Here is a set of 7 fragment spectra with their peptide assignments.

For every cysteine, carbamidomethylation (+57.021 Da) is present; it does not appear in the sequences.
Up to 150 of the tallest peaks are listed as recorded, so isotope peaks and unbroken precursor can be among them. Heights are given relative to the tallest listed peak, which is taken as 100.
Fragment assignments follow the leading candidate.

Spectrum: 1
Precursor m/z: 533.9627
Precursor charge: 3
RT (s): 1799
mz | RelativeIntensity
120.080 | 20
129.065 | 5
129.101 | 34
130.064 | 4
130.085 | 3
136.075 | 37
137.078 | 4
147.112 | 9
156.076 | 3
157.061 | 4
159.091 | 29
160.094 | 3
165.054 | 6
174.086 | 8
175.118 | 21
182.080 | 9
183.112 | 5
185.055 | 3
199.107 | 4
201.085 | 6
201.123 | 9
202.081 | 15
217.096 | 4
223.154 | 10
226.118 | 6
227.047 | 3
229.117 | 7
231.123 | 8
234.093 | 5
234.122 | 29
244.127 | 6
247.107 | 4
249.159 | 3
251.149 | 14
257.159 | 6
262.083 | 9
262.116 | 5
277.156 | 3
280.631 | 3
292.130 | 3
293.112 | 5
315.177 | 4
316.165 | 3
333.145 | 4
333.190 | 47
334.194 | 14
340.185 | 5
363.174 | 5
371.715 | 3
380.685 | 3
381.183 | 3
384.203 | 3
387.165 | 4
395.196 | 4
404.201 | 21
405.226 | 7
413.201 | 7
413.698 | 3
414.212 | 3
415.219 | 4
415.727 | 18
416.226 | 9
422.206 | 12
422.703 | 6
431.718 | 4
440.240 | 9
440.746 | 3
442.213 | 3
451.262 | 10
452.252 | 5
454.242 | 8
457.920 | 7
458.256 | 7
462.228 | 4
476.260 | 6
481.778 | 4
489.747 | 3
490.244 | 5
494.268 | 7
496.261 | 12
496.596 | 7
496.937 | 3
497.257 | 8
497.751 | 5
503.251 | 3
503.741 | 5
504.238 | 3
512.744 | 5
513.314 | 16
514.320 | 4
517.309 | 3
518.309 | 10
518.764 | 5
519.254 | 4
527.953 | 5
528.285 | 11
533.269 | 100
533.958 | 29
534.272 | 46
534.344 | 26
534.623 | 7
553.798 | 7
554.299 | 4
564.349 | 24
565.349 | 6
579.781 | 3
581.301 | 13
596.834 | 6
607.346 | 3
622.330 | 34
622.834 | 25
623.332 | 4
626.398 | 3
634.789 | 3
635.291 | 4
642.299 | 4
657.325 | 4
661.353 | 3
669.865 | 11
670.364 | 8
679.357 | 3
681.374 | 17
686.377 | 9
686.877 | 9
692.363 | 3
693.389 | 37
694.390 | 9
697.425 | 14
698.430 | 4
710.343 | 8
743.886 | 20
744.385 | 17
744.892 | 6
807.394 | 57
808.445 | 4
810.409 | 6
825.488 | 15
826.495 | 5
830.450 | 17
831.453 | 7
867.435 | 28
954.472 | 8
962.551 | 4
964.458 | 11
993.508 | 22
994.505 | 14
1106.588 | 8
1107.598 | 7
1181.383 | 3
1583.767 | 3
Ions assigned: Imm-Y at 136.075 | Imm-Y isotope at 137.078 | y(1) at 175.118 | a(2) at 201.123 | b(2) at 229.117 | b(3)-NH3 at 340.185 | internal-DKH at 381.183 | internal-HLY at 414.212 | y(9) 3+ at 415.219 | y(6) 2+ at 415.727 | y(6) 2+ isotope at 416.226 | y(3) at 451.262 | b(7) 2+ at 454.242 | y(10) 3+ at 457.920 | y(10) 3+ isotope at 458.256 | b(4)-H2O at 476.260 | b(4) at 494.268 | y(11) 3+ at 496.261 | y(11) 3+ isotope at 496.596 | y(7) 2+ at 497.257 | b(8) 2+ at 518.764 | precursor-H2O 3+ at 527.953 | precursor-NH3 3+ at 528.285 | precursor 3+ at 533.958 | y(8) 2+ at 553.798 | y(8) 2+ isotope at 554.299 | y(4) at 564.349 | y(4) isotope at 565.349 | b(5) at 607.346 | y(9) 2+ at 622.330 | y(9) 2+ isotope at 622.834 | y(9) 2+ 2nd isotope at 623.332 | y(10) 2+ at 686.377 | y(10) 2+ isotope at 686.877 | y(5) at 693.389 | y(5) isotope at 694.390 | y(11) 2+ at 743.886 | y(11) 2+ isotope at 744.385 | y(11) 2+ 2nd isotope at 744.892 | y(6) at 830.450 | y(6) isotope at 831.453 | y(7) at 993.508 | y(7) isotope at 994.505 | y(8) at 1106.588 | y(8) isotope at 1107.598
Best match: LDKHLYHELYLR
Estimated probability: 0.90
Not ruled out: none

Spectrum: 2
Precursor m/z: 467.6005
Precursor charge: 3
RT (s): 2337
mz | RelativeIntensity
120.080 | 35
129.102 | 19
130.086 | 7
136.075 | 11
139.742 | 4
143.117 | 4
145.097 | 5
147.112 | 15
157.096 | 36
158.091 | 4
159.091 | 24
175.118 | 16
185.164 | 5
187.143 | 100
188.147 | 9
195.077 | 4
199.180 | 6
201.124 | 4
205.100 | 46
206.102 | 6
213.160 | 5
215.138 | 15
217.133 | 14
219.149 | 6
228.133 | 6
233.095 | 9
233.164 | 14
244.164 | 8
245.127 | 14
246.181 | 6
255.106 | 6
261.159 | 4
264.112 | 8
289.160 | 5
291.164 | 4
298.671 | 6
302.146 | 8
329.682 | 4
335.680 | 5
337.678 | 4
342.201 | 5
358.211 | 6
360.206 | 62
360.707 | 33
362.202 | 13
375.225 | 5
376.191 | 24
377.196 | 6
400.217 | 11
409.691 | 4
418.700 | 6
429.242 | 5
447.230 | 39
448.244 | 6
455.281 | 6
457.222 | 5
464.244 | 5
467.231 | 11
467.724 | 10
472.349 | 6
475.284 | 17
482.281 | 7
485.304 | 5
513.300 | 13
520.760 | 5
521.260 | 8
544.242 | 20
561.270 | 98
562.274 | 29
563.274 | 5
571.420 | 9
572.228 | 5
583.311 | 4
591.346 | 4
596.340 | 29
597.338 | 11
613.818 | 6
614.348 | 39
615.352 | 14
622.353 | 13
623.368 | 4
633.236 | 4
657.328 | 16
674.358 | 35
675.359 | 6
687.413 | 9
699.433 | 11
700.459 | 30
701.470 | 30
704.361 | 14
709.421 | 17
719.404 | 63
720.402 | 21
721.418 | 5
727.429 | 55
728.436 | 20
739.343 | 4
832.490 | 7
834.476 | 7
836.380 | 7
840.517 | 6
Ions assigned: y(1)-NH3 at 158.091 | y(1) at 175.118 | y(2) at 289.160 | b(6)-H2O 2+ at 298.671 | y(6) 2+ at 337.678 | y(3) at 376.191 | y(3) isotope at 377.196 | b(4) at 400.217 | y(4) at 447.230 | a(5) at 485.304 | b(5) at 513.300 | y(5)-NH3 at 544.242 | y(5) at 561.270 | y(5) isotope at 562.274 | y(5) 2nd isotope at 563.274 | b(6)-H2O at 596.340 | b(6)-H2O isotope at 597.338 | b(6) at 614.348 | b(6) isotope at 615.352 | y(6)-NH3 at 657.328 | y(6) at 674.358 | y(6) isotope at 675.359 | a(7) at 699.433 | b(7)-H2O at 709.421 | b(7) at 727.429 | b(7) isotope at 728.436 | b(8) at 840.517
Best match: KGDVLTLLNASNR
Estimated probability: 0.99
Not ruled out: none

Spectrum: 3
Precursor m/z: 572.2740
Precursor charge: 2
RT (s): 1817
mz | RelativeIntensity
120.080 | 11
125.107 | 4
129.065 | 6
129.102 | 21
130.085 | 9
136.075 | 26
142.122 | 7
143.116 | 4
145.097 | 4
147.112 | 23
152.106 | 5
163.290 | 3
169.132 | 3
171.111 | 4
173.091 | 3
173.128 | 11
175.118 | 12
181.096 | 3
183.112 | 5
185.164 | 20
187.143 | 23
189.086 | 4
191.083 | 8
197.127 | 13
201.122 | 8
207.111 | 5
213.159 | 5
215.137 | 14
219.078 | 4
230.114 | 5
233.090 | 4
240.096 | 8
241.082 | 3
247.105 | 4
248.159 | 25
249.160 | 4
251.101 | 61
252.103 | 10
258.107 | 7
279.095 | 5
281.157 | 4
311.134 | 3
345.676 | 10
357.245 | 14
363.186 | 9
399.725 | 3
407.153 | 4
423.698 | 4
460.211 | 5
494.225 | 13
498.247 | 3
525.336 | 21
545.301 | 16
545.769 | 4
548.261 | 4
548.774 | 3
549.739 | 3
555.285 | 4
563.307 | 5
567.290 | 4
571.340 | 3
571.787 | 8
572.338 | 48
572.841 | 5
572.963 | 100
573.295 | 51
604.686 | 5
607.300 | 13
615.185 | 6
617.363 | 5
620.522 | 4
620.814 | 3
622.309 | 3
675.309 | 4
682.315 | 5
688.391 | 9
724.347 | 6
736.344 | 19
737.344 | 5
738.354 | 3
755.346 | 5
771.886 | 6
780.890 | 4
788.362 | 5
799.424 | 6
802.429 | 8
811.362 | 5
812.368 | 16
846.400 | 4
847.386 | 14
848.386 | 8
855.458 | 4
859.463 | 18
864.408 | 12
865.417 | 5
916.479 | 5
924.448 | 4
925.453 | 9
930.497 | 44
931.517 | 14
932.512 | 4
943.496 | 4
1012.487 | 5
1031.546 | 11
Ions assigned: Imm-F at 120.080 | y(1)-H2O at 129.102 | y(1)-NH3 at 130.085 | y(1) at 147.112 | a(2) at 191.083 | b(2) at 219.078 | y(2) at 248.159 | y(7) at 755.346 | y(8) at 812.368 | y(9) at 925.453 | y(10) at 1012.487
Best match: MSIGSSDFATK
Estimated probability: 0.90
Not ruled out: none

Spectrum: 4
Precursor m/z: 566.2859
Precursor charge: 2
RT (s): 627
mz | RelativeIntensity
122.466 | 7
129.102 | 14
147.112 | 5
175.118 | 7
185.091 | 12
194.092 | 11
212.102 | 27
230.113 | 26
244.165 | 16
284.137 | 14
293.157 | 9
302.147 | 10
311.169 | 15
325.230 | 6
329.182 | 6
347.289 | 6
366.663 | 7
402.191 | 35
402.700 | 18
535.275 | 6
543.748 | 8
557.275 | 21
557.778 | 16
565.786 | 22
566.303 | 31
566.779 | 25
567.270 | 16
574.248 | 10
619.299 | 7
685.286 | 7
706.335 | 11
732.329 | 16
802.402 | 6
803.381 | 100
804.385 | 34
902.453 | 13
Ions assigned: y(1)-H2O at 129.102 | y(1) at 147.112 | internal-PS at 185.091 | b(2)-H2O at 212.102 | b(2) at 230.113 | y(2) at 244.165 | b(3)-H2O at 311.169 | b(3) at 329.182 | y(8) 2+ at 402.191 | precursor-H2O 2+ at 557.275 | precursor-H2O 2+ isotope at 557.778 | y(6) at 619.299 | y(7) at 706.335 | y(8) at 803.381 | y(8) isotope at 804.385 | y(9) at 902.453
Best match: QTVPSSSSNPK
Estimated probability: 0.99
Not ruled out: none

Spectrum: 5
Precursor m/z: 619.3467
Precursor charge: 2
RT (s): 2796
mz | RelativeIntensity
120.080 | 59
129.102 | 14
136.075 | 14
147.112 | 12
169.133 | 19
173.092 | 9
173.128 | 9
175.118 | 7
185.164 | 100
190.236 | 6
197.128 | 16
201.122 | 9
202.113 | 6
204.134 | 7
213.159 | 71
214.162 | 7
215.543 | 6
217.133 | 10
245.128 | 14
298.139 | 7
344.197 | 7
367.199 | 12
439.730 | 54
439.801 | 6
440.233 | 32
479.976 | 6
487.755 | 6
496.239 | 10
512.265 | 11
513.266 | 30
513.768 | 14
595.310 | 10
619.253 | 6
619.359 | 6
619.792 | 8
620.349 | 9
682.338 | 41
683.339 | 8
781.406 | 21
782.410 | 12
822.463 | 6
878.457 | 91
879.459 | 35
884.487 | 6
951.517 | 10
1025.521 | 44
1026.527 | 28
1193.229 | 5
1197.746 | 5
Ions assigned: Imm-F at 120.080 | y(1)-H2O at 129.102 | Imm-Y at 136.075 | y(1) at 147.112 | internal-PV-CO at 169.133 | a(2) at 185.164 | internal-PV at 197.128 | y(2) at 204.134 | b(2) at 213.159 | b(2) isotope at 214.162 | internal-FP-CO at 217.133 | internal-FP at 245.128 | internal-FPV at 344.197 | y(3) at 367.199 | y(8) 2+ at 439.730 | y(8) 2+ isotope at 440.233 | y(4) at 496.239 | y(9) 2+ at 513.266 | y(9) 2+ isotope at 513.768 | y(5) at 595.310 | y(6) at 682.338 | y(6) isotope at 683.339 | y(7) at 781.406 | y(7) isotope at 782.410 | y(8) at 878.457 | y(8) isotope at 879.459 | y(9) at 1025.521 | y(9) isotope at 1026.527
Best match: VIFPVSVEYGK
Estimated probability: 0.99
Not ruled out: none

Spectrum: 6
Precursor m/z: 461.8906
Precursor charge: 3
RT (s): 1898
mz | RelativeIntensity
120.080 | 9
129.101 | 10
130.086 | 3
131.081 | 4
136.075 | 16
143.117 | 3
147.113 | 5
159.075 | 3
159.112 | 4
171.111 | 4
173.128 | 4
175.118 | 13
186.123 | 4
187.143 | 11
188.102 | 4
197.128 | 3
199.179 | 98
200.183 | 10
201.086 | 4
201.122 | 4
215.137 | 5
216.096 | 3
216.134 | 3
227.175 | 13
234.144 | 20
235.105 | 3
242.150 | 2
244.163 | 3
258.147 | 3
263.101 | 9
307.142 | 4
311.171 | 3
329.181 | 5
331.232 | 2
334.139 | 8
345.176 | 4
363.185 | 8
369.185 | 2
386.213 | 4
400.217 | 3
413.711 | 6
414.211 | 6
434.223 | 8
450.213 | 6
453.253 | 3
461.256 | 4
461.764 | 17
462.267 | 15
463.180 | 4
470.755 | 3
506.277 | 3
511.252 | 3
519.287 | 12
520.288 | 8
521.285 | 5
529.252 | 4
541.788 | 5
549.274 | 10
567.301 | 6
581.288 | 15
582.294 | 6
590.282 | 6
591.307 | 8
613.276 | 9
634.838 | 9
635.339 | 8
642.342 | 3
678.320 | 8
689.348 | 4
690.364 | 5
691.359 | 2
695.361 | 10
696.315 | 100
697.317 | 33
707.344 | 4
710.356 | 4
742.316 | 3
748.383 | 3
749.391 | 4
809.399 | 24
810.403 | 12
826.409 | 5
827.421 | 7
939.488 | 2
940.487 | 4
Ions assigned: Imm-Y at 136.075 | y(1) at 175.118 | a(2) at 188.102 | b(2) at 216.096 | y(4) 2+ at 307.142 | b(3)-H2O at 311.171 | b(3) at 329.181 | y(3)-CH4SO at 386.213 | b(4) at 400.217 | y(3) at 450.213 | b(5)-H2O at 511.252 | b(5) at 529.252 | y(4)-CH4SO at 549.274 | y(4) at 613.276 | b(6) at 642.342 | y(5)-CH4SO at 678.320 | y(5) at 742.316
Best match: NTIAELEYQM(ox)R
Estimated probability: 0.90
Not ruled out: none

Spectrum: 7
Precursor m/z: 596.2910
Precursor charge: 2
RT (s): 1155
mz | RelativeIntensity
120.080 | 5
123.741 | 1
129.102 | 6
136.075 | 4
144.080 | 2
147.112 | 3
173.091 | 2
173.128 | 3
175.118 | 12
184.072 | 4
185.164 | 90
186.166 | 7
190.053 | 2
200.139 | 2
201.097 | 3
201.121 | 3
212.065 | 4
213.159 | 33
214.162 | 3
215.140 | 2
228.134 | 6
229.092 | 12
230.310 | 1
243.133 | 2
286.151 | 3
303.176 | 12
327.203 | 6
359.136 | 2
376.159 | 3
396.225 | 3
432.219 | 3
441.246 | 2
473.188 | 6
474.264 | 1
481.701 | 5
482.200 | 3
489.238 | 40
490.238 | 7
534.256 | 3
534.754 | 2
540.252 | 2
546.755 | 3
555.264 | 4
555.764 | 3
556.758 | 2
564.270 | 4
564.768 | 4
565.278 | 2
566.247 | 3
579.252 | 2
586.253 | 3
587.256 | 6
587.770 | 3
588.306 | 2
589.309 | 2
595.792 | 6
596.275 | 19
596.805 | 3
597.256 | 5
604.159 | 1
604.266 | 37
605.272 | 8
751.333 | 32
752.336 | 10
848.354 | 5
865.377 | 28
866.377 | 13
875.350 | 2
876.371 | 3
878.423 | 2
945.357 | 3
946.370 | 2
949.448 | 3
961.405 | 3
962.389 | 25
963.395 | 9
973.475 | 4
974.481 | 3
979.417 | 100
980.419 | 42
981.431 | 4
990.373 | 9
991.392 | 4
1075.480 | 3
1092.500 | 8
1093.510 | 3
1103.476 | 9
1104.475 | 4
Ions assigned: Imm-F at 120.080 | y(1) at 175.118 | a(2) at 185.164 | a(2) isotope at 186.166 | internal-IN-CO at 200.139 | internal-NN-CO at 201.097 | b(2) at 213.159 | b(2) isotope at 214.162 | internal-IN at 228.134 | internal-NN at 229.092 | y(2)-NH3 at 286.151 | y(2) at 303.176 | b(3) at 327.203 | internal-NNF at 376.159 | y(3) at 432.219 | b(4) at 441.246 | y(8)-NH3 2+ at 481.701 | y(8)-NH3 2+ isotope at 482.200 | y(4) at 489.238 | y(4) isotope at 490.238 | y(9) 2+ at 546.755 | y(5)-H2O at 586.253 | precursor-NH3 2+ at 587.770 | b(5) at 588.306 | y(5) at 604.266 | y(5) isotope at 605.272 | y(6) at 751.333 | y(6) isotope at 752.336 | y(7)-NH3 at 848.354 | y(7) at 865.377 | y(7) isotope at 866.377 | y(8)-H2O at 961.405 | y(8)-NH3 at 962.389 | y(8)-NH3 isotope at 963.395 | y(8) at 979.417 | y(8) isotope at 980.419 | y(8) 2nd isotope at 981.431 | y(9)-NH3 at 1075.480 | y(9) at 1092.500 | y(9) isotope at 1093.510
Best match: VINNFDGEQR
Estimated probability: 0.99
Not ruled out: none

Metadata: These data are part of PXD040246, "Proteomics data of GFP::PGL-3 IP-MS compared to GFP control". The sample originates from Caenorhabditis elegans. Conditions of this sample: material: embryos; treatment: heat stress (26 °C); extract: GFP-Trap immunoprecipitation. For digestion, trypsin was used. MS2 spectra: HCD, acquired on Orbitrap Exploris 480.